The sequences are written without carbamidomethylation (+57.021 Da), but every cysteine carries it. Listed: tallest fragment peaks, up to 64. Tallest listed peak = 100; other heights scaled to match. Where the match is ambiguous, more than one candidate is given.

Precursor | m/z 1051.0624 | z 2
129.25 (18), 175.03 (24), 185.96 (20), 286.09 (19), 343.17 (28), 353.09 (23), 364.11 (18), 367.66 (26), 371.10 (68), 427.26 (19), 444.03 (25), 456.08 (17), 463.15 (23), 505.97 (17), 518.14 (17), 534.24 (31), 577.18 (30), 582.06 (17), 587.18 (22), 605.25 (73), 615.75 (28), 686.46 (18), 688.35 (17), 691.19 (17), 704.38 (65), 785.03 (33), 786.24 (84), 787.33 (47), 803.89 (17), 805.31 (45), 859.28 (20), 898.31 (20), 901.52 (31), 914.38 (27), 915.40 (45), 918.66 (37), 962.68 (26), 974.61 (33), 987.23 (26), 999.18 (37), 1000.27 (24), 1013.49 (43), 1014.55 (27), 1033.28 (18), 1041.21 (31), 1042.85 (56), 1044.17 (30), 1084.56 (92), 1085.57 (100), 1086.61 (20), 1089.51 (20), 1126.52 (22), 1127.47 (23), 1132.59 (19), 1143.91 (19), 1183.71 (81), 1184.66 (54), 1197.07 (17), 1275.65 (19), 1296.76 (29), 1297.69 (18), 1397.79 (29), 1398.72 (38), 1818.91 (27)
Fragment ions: y1 at 175.03; y7 at 786.24; y8 at 914.38; y9 at 1013.49; y10 at 1084.56; y11 at 1183.71; y12 at 1296.76; y13 at 1397.79; b4 at 371.10; b5 at 534.24; b6 at 605.25; b7 at 704.38; b8 at 805.31; b9 at 918.66; b18²⁺ at 915.40; b4-H2O at 353.09; b6-H2O at 587.18; b7-H2O at 686.46; a4 at 343.17; a6 at 577.18; y7 isotope at 787.33; y9 isotope at 1014.55; y11 isotope at 1184.66
Rank 1: PGSEYAVTLVAVKGNQQSPR (0.99)
Monoisotopic mass: 2100.0964 Da
Bonds covered: 12 of 19
Observed mass: 2100.110 Da
Peptide ends: one end was not made by the enzyme

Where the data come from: Biological source: Sus scrofa domesticus. The protease used was trypsin. Frag. method: HCD. Fragment m/z values are accurate only to about 0.5.